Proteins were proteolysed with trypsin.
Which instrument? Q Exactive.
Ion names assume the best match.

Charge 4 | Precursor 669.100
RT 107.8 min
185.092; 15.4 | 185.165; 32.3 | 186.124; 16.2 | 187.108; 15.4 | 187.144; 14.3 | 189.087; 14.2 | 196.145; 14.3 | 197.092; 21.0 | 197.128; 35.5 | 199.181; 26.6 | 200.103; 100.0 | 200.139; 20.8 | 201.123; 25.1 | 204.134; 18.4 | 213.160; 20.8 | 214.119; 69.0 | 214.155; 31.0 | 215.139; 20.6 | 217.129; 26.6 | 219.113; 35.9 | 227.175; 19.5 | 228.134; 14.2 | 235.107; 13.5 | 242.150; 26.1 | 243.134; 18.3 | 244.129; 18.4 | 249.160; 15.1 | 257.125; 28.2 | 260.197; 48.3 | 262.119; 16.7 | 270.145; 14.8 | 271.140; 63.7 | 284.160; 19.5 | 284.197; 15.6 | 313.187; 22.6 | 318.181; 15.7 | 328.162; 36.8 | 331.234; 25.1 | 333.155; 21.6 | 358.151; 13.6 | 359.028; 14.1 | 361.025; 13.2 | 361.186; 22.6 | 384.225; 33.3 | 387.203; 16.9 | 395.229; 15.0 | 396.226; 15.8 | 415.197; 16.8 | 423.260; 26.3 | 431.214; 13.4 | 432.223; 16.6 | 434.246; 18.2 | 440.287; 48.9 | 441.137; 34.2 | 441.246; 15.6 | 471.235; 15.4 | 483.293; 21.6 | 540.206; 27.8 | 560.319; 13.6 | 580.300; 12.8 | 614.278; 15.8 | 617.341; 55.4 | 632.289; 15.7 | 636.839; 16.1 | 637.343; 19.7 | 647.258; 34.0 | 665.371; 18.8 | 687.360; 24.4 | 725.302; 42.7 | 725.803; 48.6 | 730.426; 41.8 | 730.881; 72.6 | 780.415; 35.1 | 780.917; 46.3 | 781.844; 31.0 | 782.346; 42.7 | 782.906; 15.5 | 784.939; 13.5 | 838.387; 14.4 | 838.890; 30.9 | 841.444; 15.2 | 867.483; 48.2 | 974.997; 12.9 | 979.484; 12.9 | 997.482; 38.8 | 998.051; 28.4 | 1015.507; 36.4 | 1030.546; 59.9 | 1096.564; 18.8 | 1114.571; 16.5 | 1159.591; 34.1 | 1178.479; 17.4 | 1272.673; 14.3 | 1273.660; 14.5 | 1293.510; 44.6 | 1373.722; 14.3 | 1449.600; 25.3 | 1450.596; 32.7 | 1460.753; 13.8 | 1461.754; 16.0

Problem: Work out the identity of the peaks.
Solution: {"y2": 260.197, "b3": 271.140, "AQL internal": 313.187, "GHY internal": 358.151, "b4": 384.225, "y9(3+)": 387.203, "y3": 423.260, "STLE internal": 431.214, "y7(2+)": 434.246, "YHLG internal": 471.235, "b5": 483.293, "y4": 560.319, "y9(2+)": 580.300, "y5": 617.341, "y10(2+)": 636.839, "y10(2+)+i": 637.343, "y11(2+)": 687.360, "y6": 730.426, "y12(2+)": 730.881, "y13(2+)": 780.415, "y13(2+)+i": 780.917, "b8": 841.444, "y7": 867.483, "b10": 1015.507, "y8": 1030.546, "b11-H2O": 1096.564, "b11": 1114.571, "y9": 1159.591, "y10": 1272.673, "y11": 1373.722, "y12": 1460.753, "y12+i": 1461.754}

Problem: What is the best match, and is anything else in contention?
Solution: AAQLVDKDSSVVSTLEYHLGHYLK
How sure: 99%